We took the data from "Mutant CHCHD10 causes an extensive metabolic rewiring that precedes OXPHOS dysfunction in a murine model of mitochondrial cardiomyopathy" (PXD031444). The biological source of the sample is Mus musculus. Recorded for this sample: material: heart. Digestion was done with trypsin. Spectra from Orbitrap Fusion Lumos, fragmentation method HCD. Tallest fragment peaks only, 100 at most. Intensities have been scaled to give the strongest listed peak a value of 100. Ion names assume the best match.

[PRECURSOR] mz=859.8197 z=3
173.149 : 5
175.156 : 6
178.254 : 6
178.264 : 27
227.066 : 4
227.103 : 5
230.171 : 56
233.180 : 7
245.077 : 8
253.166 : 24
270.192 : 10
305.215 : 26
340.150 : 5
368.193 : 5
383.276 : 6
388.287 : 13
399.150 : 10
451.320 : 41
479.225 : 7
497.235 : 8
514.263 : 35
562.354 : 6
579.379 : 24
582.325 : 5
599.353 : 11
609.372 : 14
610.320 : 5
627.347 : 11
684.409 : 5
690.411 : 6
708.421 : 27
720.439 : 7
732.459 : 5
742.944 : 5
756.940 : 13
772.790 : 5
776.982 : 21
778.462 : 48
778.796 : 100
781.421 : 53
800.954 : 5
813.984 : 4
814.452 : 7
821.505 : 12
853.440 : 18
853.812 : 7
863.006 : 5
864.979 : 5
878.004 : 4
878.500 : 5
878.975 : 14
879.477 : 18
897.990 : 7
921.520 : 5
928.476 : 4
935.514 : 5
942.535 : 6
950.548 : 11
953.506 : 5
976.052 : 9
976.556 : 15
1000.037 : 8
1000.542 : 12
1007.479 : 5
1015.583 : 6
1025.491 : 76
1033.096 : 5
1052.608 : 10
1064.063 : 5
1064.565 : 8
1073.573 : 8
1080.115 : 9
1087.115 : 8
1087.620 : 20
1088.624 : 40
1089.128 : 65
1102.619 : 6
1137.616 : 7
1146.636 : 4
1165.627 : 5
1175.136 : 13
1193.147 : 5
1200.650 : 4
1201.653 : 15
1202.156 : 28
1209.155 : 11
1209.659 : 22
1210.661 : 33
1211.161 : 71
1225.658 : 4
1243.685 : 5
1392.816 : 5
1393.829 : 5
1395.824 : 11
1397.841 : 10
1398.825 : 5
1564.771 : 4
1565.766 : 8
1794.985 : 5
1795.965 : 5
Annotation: 451.320 = y1 +K[TMTpro], 579.379 = y2 +Q, 708.421 = y3 +E, 821.505 = y4 +I, 950.548 = y5 +E, 720.439 = y7++ +GK[TMTpro], 776.982 = y8++ +L, 863.006 = y10++ +GD, 976.052 = y12++ +PE, 778.462 = y15+++ +LRL, 245.077 = b2 +ED, 514.263 = b4 +LR, 627.347 = b5 +L, 853.440 = b7 +PE, 1025.491 = b9 +GD, 814.452 = b12++ +LGK[TMTpro], 878.975 = b13++ +E, 935.514 = b14++ +I, 1000.037 = b15++ +E, 1064.063 = b16++ +Q, 562.354 = y2-NH3, 690.411 = y3-H2O, 227.066 = b2-H2O, 340.150 = b3-H2O, 497.235 = b4-NH3, 610.320 = b5-NH3, 1007.479 = b9-H2O, 599.353 = a5, 853.812 = precursor-H2O+++, 383.276 = int LRL, 399.150 = int PEGD, 732.459 = int LGK[TMTpro]E, 305.215 = intact tag, 778.796 = y15+++ isotope, 879.477 = b13++ isotope, 976.556 = y12++ isotope, 1000.542 = b15++ isotope, 1064.565 = b16++ isotope
Shortlist:
1. EDLRLPEGDLGK[TMTpro]EIEQK[TMTpro] | 99%
Modifications: a TMTpro tag on K12 and a TMTpro tag on K17
Precursor mass error: +2.6 ppm
Explained intensity: 45%
Bonds covered: 11 of 16
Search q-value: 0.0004
Species: Mus musculus
Order taken from the database: E1-D2, L3-R4, P6-E7, G8-D9, G11-K12